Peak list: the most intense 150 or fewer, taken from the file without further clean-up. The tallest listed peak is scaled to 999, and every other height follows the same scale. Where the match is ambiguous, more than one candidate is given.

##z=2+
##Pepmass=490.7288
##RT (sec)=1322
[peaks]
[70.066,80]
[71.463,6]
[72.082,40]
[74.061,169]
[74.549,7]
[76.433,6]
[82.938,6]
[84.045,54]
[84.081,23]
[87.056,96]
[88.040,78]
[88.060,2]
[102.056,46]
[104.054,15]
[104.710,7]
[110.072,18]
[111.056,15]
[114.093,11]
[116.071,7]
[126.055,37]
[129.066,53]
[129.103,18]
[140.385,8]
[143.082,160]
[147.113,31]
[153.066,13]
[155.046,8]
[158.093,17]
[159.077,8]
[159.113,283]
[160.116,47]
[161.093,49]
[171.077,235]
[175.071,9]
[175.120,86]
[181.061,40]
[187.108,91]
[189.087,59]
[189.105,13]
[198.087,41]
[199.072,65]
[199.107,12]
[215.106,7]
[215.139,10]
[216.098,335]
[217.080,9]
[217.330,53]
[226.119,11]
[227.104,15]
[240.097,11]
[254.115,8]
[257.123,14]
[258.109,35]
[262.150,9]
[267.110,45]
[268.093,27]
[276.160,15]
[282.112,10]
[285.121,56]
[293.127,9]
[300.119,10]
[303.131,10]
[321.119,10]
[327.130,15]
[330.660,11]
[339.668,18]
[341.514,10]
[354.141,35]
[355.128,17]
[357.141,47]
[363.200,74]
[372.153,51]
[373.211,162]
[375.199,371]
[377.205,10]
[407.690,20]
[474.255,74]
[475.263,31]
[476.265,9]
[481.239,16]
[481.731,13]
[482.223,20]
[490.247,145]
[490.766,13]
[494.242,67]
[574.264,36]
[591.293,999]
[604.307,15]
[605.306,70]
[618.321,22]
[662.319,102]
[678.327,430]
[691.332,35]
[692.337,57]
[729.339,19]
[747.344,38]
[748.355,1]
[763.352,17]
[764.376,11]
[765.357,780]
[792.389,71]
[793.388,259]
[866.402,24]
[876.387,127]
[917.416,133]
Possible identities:
1) NTSSPMSTR (confidence 99%)
PTMs: none
Formula: C37H65N13O16S
Bonds covered: 7 of 8
Species: Homo sapiens
Residues whose order the peaks leave open: S7-T8
Marked peaks: 70.066 imm. P | 74.061 imm. T | 87.056 a1+ | 88.060 a1+ isotope | 104.054 imm. M | 158.093 y1-NH3+ | 161.093 TS-CO internal | 171.077 TS-H2O internal | 175.071 SS internal | 175.120 y1+ | 189.087 TS internal | 198.087 b2-H2O+ | 199.072 b2-NH3+ | 216.098 b2+ | 285.121 b3-H2O+ | 303.131 b3+ | 330.660 y6-H2O++ | 339.668 y6++ | 363.200 y3+ | 372.153 b4-H2O+ | 494.242 y4+ | 574.264 y5-NH3+ | 591.293 y5+ | 678.327 y6+ | 747.344 y7-H2O+ | 765.357 y7+ | 866.402 y8+

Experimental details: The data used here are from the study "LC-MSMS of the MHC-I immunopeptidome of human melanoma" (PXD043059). This one is from Homo sapiens. Sample details: extract: MHC class I immunoprecipitated peptides. The analysis was done without digesting the sample with a protease. The spectra were recorded on orbitrap.